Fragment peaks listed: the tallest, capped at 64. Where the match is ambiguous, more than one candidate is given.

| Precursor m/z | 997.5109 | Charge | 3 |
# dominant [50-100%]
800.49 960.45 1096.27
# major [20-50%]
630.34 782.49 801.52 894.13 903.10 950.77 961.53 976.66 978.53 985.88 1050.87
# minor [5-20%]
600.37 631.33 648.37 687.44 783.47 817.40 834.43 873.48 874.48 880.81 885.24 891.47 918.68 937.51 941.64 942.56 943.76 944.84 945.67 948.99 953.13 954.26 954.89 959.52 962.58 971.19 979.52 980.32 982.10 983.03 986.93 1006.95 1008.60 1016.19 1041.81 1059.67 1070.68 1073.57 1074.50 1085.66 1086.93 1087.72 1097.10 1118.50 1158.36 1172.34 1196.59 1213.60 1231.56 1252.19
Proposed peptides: {"(tmt)-IC(cam)ALDDHVC(cam)MAFAGLTADARVVISR": "15%", "(tmt)-IADFGLARIIEDNEY(ph)TAREGAK(tmt)": "5%", "(tmt)-IADFGLARLIEDNEY(ph)TAREGAK(tmt)": "5%"}
Neutral mass: 2989.511 Da
Peak annotations (top candidate): 800.49 [y7], 1087.72 [y10], 687.44 [b4], 1096.27 [b18++], 801.52 [y7 M+1]

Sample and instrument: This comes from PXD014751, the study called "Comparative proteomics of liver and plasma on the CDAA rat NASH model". The sample comes from Rattus norvegicus. Sample conditions: strain: Han Wistar (RjHan:WI); time: 12 weeks on diet; diet: CDAA and CSAA animals mixed in one TMT plex. The enzyme used for digestion was trypsin. Acquisition details: instrument Orbitrap Fusion Lumos, fragmentation CID. Fragment m/z values are accurate only to about 0.5.